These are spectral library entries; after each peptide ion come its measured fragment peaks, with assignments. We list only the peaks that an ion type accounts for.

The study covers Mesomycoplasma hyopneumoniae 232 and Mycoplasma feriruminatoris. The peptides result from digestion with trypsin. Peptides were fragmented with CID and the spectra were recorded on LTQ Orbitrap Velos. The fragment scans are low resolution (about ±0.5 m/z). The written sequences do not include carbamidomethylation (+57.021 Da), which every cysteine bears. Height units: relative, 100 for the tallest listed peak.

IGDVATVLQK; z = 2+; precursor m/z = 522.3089
171.13 <3> = b2
275.20 <3> = y2
286.11 <29> = b3
357.16 <36> = a4
385.21 <14> = b4
386.27 <2> = b4 M+1
388.25 <12> = y3
438.19 <2> = b5-H2O
456.23 <13> = b5
457.38 <3> = b5 M+1
487.34 <11> = y4
539.25 <4> = b6-H2O
557.32 <3> = b6
588.36 <47> = y5
589.42 <9> = y5 M+1
638.35 <6> = b7-H2O
641.41 <5> = y6-H2O
656.29 <5> = b7
659.43 <100> = y6
660.49 <22> = y6 M+1
751.37 <3> = b8-H2O
758.51 <15> = y7
759.48 <4> = y7 M+1
769.39 <3> = b8
873.47 <23> = y8
874.51 <5> = y8 M+1
879.51 <2> = b9-H2O
897.56 <5> = b9
898.48 <2> = b9 M+1
912.55 <2> = y9-H2O
930.50 <24> = y9
931.58 <7> = y9 M+1
Estimated probability: 99%

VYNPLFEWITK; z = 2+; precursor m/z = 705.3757
235.17 <9> = a2
248.21 <2> = y2
263.13 <8> = b2
377.27 <17> = b3
378.31 <4> = b3 M+1
517.33 <9> = y8^2
547.37 <13> = y4
548.50 <2> = y4 M+1
559.39 <3> = a5
565.61 <10> = y9-H2O^2
570.40 <3> = b5-NH3
574.47 <40> = y9^2
587.32 <5> = b5
676.54 <18> = y5
677.60 <6> = y5 M+1
717.50 <4> = b6-NH3
718.52 <2> = b6-NH3 M+1
734.47 <2> = b6
805.59 <3> = y6-H2O
823.53 <26> = y6
824.59 <10> = y6 M+1
846.50 <4> = b7-NH3
863.62 <3> = b7
936.57 <6> = y7
937.71 <4> = y7 M+1
1033.67 <100> = y8
1034.71 <46> = y8 M+1
1147.73 <39> = y9
1148.71 <17> = y9 M+1
1162.77 <2> = b9
Estimated probability: 99%

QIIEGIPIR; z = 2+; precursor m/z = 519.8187
175.06 <4> = y1
214.13 <5> = a2
224.13 <17> = b2-H2O
242.12 <9> = b2
337.26 <9> = b3-H2O
338.19 <15> = b3-NH3
355.23 <4> = b3
368.21 <3> = y3-NH3
385.29 <100> = y3
386.25 <8> = y3 M+1
399.35 <12> = y7^2
466.30 <15> = b4-H2O
523.30 <4> = b5-H2O
524.29 <17> = b5-NH3
525.26 <3> = b5-NH3 M+1
555.37 <71> = y5
556.36 <10> = y5 M+1
636.46 <10> = b6-H2O
637.41 <18> = b6-NH3
638.44 <4> = b6-NH3 M+1
654.42 <5> = b6
666.42 <2> = y6-H2O
684.45 <62> = y6
685.47 <10> = y6 M+1
797.52 <77> = y7
798.49 <15> = y7 M+1
846.62 <4> = b8-H2O
Estimated probability: 99%

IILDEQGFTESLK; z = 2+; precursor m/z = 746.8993
227.14 <11> = b2
340.23 <6> = b3
347.26 <11> = y3
455.41 <8> = b4
476.36 <11> = y4
519.79 <4> = y9^2
556.33 <4> = a5
577.38 <43> = y5
578.35 <8> = y5 M+1
584.39 <6> = b5
625.04 <21> = y11-H2O^2
634.02 <70> = y11^2
690.58 <17> = y12^2
712.49 <17> = b6
713.68 <7> = b6 M+1
763.49 <4> = y7-H2O
769.51 <4> = b7
781.48 <91> = y7
782.49 <29> = y7 M+1
892.56 <13> = y8-NH3
893.59 <5> = y8-NH3 M+1
909.54 <43> = y8
910.62 <18> = y8 M+1
916.60 <9> = b8
999.69 <4> = b9-H2O
1017.58 <4> = b9
1020.61 <7> = y9-H2O
1038.61 <36> = y9
1039.65 <11> = y9 M+1
1128.56 <4> = b10-H2O
1146.73 <7> = b10
1153.61 <59> = y10
1154.62 <27> = y10 M+1
1248.69 <6> = y11-H2O
1249.73 <7> = y11-NH3
1266.71 <100> = y11
1267.73 <50> = y11 M+1
Estimated probability: 99%

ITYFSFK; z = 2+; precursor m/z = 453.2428
187.09 <12> = a2
215.06 <18> = b2
346.24 <3> = y5^2
360.20 <5> = b3-H2O
381.11 <5> = y3
382.20 <1> = y3 M+1
528.25 <11> = y4
529.32 <3> = y4 M+1
691.34 <100> = y5
692.32 <29> = y5 M+1
792.38 <28> = y6
793.43 <9> = y6 M+1
Estimated probability: 98%

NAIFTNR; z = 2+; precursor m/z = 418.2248
186.05 <10> = b2
281.14 <3> = b3-H2O
282.13 <3> = b3-NH3
289.17 <3> = y2
299.13 <47> = b3
325.66 <3> = y5^2
390.21 <12> = y3
446.27 <4> = b4
537.27 <100> = y4
538.27 <7> = y4 M+1
650.35 <46> = y5
651.40 <4> = y5 M+1
Estimated probability: 99%